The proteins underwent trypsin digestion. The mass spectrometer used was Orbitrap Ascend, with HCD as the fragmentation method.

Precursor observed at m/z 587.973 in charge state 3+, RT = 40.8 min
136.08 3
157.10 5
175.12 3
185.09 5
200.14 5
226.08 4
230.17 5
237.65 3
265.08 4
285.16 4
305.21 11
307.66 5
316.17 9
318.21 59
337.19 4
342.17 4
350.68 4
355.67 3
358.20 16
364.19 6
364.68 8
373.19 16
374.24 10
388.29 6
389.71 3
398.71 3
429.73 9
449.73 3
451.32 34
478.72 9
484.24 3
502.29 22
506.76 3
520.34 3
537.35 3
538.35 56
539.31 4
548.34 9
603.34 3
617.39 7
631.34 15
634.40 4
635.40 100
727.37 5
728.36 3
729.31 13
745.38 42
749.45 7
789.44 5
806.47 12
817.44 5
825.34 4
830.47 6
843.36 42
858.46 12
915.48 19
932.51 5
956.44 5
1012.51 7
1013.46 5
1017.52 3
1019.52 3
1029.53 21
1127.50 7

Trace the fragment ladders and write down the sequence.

The precursor at m/z 587.973 with charge 3+ has a neutral mass of 1760.897 Da.

The y ladder begins at 19.018 (water plus a proton) and is read from the C-terminus:
y1 451.32: +432.30 = K(+304.21)
y2 538.35: +87.03 = S
y3 635.40: +97.05 = P
y4 749.45: +114.05 = N
y5 806.47: +57.02 = G
Subtracting the last y ion from MH+: 955.43 = an unread stretch

b ions, from the N-terminus, starting at a proton (1.007):
b(n) 729.31: +728.30 = an unread stretch
b(n) 843.36: +114.05 = N
b(n) 956.44: +113.08 = L/I
b(n) 1013.46: +57.02 = G
b(n) 1127.50: +114.04 = N
Last b ion to MH+ minus water: 616.39 = an unread stretch

These singly charged ions give only part of the sequence: <gap 728.30>NLGNPSK(+304.21). Each L may be isoleucine.

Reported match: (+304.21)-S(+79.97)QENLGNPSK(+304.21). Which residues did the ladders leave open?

728.30 = (+304.21)-S(+79.97)QE (calculated 728.307)
Calculated mass 1760.896 Da; observed 1760.897 Da.

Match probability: 99%
Fragment annotation:
ion	m/z
y1	451.32
y2	538.35
y3	635.40
y3++	318.21
y4	749.45
y5	806.47
b3	729.31
b4	843.36
b5	956.44
b6	1013.46
b7	1127.50
y2-H2O	520.34
y3-H2O	617.39
y5-NH3	789.44
b2-H3PO4	502.29
b3-H3PO4	631.34
b4-H3PO4	745.38
b4-H2O	825.34
b5-H3PO4	858.46
b6-H3PO4	915.48
b7-H3PO4	1029.53
int. PS-CO	157.10
int. PS	185.09
int. NLG	285.16
intact tag	305.21